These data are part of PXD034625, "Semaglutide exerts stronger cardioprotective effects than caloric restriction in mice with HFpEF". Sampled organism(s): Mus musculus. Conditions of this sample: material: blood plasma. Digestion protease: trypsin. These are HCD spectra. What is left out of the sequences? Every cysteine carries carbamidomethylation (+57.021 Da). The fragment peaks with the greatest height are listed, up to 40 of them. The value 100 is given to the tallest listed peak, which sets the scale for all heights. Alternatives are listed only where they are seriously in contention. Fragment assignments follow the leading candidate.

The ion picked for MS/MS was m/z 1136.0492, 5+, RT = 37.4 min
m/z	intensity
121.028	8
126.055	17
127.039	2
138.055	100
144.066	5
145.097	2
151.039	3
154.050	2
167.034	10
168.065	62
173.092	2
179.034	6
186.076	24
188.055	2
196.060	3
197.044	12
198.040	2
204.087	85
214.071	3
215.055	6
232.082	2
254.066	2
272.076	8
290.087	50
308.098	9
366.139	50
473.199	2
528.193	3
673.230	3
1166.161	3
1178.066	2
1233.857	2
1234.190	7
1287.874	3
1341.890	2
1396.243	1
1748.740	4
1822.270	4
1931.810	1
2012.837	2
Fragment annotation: -
Best candidate: no confident match
Precursor neutral mass: 5675.210 Da